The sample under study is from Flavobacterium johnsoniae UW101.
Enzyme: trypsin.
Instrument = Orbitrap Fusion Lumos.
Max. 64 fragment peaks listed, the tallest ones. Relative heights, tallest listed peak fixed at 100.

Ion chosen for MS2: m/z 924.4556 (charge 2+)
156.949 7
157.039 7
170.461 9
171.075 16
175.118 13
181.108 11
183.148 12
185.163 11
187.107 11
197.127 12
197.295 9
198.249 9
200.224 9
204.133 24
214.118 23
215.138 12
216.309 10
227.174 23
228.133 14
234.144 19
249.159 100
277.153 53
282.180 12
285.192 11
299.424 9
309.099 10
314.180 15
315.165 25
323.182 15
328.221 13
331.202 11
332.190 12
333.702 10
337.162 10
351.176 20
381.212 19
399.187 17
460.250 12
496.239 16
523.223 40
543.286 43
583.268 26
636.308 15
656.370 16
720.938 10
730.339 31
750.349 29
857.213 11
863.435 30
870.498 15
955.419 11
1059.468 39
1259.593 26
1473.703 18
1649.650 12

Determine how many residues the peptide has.
It contains 17 residues.

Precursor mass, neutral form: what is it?
Taking the proton mass 1.00728 off the m/z and then multiplying by 2 gives 1846.897 Da.

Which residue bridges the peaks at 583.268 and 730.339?
With a residue mass of 147.068, phenylalanine (F) matches the gap of 147.071.

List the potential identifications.
YLVGGVSISNQFSDFSK
How sure: 99%

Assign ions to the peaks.
214.118: int(VGG)
234.144: y2
249.159: a2
277.153: b2
315.165: int(ISN)
381.212: y3
496.239: y4
583.268: y5
730.339: y6
955.419: y8-NH3
1059.468: y9
1259.593: y11

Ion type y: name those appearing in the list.
y2, y3, y4, y5, y6, y9 and y11.

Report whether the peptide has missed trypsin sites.
Zero.